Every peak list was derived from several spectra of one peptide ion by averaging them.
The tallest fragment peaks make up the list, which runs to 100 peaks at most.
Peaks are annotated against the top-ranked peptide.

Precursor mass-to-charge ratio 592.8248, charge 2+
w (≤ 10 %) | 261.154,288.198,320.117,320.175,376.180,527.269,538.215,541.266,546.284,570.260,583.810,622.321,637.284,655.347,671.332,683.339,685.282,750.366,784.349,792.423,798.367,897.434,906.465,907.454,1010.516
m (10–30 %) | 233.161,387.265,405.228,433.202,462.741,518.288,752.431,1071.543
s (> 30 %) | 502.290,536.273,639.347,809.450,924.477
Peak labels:
mz,ion
288.198,y2+
387.265,y3+
502.290,y4+
639.347,y5+
320.175,y5++
752.431,y6+
809.450,y7+
405.228,y7++
924.477,y8+
462.741,y8++
1071.543,y9+
536.273,y9++
261.154,b2+
376.180,b3+
433.202,b4+
546.284,b5+
683.339,b6+
798.367,b7+
897.434,b8+
1010.516,b9+
622.321,y5-NH3+
792.423,y7-NH3+
906.465,y8-H2O+
907.454,y8-NH3+
527.269,y9-H2O++
233.161,a2+
518.288,a5+
655.347,a6+
583.810,prec-H2O++
320.117,internal-FDG
Call: LFDGLHDVLR, probability 99%
Modified residues: none; Molecular formula: C54H85N15O15; Bonds covered: 9 of 9

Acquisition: In terms of species, the sample is from Zea mays. Fragmented by CID.